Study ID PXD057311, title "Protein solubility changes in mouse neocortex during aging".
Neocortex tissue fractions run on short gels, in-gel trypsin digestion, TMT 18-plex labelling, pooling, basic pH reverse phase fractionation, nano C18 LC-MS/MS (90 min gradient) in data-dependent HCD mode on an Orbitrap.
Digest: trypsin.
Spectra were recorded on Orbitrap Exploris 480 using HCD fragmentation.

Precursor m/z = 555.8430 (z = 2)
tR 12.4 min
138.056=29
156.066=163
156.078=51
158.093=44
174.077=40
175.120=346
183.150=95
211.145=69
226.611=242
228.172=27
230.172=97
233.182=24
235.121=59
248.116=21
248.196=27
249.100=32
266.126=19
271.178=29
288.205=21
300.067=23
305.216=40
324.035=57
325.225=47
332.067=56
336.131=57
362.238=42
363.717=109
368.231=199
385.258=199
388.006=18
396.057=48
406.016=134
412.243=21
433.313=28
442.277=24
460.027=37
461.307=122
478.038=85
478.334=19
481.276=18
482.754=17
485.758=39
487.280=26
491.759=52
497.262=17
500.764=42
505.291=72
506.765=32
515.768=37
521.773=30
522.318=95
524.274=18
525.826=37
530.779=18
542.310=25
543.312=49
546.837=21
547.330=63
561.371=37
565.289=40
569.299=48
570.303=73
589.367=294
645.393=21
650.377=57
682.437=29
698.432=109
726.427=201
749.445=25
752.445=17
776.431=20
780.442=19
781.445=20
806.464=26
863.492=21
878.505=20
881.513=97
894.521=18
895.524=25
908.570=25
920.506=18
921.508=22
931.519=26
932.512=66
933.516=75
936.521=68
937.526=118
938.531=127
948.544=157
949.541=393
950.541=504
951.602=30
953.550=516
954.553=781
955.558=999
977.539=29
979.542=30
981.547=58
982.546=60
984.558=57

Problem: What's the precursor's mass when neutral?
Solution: By the relation M = (m/z − 1.00728) × 2, M is 1109.671 Da.

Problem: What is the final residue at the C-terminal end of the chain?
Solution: R = arginine.

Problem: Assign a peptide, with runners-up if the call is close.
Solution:
* [TMTpro]-GVQHPLR, 99%

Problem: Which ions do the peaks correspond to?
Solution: 158.09 is y(1)-17; 175.12 is y(1); 271.18 is y(2)-17; 288.21 is y(2); 305.22 is cleaved tag; 362.24 is b(1); 363.72 is b(4)^2; 368.23 is y(3)-17; 385.26 is y(3); 412.24 is b(5)^2; 433.31 is a(2); 461.31 is b(2); 505.29 is y(4)-17; 522.32 is y(4); 546.84 is precursor-18^2; 547.33 is precursor-17^2; 561.37 is a(3); 589.37 is b(3); 650.38 is y(5); 698.43 is a(4); 726.43 is b(4); 749.45 is y(6)